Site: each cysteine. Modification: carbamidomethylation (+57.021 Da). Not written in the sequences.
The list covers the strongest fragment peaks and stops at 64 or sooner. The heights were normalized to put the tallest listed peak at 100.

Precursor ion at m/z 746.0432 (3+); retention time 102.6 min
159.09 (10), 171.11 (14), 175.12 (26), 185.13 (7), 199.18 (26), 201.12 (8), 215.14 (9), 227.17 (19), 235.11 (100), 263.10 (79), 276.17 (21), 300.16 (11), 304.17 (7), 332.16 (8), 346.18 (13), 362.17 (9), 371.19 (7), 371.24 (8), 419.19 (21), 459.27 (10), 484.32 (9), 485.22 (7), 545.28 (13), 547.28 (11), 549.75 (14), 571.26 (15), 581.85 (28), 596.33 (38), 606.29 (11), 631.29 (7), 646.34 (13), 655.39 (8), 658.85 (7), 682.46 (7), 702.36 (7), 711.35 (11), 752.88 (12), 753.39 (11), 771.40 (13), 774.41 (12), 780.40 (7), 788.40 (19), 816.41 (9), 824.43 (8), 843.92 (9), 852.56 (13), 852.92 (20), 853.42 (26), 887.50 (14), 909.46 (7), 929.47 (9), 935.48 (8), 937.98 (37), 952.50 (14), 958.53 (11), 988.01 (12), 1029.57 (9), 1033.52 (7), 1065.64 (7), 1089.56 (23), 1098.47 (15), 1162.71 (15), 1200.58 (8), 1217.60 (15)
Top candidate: DFVGIEATSVQHQIDHLNGR - 0.99
PTMs: none; Molecular formula: C96H150N30O32; Calculated monoisotopic mass: 2235.1032 Da; Intensity explained: 59%; Cleavages seen: 17 of 19; Protein match: Peptide deformylase-like (def-1, Q5LNI7); Protein positions: 123-142; Organism: Ruegeria pomeroyi; Measured neutral mass: 2235.108 Da
Fragment assignments:
a(2): 235.11
b(2): 263.10
y(5): 596.33
y(17)²⁺: 937.98
y(1): 175.12
y(15)²⁺+i: 853.42
y(9): 1089.56
b(4): 419.19
y(15)²⁺: 852.92
y(14)²⁺: 788.40
y(10): 1217.60
int. GI: 171.11
y(8): 952.50
y(9)²⁺: 545.28
y(3): 346.18
y(13)²⁺: 752.88
int. GIE: 300.16
y(6): 711.35
y(4): 459.27
y(15)-H2O²⁺: 843.92
y(17)-NH3²⁺: 929.47
b(3): 362.17
y(10)-NH3: 1200.58
y(7): 824.43
y(12)²⁺: 702.36
int. GIEA: 371.19
y(16)²⁺: 909.46
y(11)²⁺: 658.85
int. FVG: 304.17

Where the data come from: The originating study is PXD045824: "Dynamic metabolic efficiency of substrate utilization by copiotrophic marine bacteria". Organisms in this study: Alteromonas macleodii and Ruegeria pomeroyi DSS-3. Recorded for this sample: strain: DSS-3; material: cells; medium: acetate. The protease used was trypsin. MS instrument: Orbitrap Fusion.